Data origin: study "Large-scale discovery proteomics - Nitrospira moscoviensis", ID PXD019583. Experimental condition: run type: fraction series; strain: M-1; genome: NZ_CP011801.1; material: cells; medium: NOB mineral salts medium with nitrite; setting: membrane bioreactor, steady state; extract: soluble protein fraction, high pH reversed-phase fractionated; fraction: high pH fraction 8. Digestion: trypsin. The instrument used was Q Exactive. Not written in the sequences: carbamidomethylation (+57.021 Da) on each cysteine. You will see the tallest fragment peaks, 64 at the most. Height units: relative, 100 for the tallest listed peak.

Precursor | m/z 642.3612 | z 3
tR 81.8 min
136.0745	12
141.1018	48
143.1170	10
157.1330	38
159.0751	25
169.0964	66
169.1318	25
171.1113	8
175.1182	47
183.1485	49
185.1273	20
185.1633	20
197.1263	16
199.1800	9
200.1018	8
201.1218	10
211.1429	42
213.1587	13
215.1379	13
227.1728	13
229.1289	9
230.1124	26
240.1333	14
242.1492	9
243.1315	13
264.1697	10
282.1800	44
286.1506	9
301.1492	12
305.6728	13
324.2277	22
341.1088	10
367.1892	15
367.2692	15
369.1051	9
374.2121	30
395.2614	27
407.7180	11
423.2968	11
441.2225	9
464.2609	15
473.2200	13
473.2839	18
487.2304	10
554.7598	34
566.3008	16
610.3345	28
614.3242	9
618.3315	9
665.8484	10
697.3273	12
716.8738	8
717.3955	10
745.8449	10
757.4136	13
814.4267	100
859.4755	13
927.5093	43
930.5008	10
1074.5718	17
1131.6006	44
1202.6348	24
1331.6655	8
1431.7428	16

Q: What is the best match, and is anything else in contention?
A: APILVTGAAGFIGFHVAQR 99%

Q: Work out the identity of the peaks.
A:
- a2, 141.1018
- internal IG-CO, 143.1170
- internal TG, 159.0751
- b2, 169.0964
- internal IG, 171.1113
- y1, 175.1182
- internal PI-CO, 183.1485
- internal LV-CO, 185.1633
- internal IL-CO, 199.1800
- internal AQ, 200.1018
- internal VT, 201.1218
- internal PI, 211.1429
- internal LV, 213.1587
- internal IL, 227.1728
- internal TGA, 230.1124
- b3-H2O, 264.1697
- b3, 282.1800
- y2-NH3, 286.1506
- internal TGAA, 301.1492
- y5++, 305.6728
- internal PIL, 324.2277
- a4, 367.2692
- y3, 374.2121
- b4, 395.2614
- y7++, 407.7180
- internal PILV, 423.2968
- internal GFHV, 441.2225
- y8++, 464.2609
- y4, 473.2839
- y10++, 566.3008
- y5, 610.3345
- y13++, 665.8484
- y6, 757.4136
- y7, 814.4267
- y8, 927.5093
- y9, 1074.5718
- y10, 1131.6006
- y11, 1202.6348
- y14, 1431.7428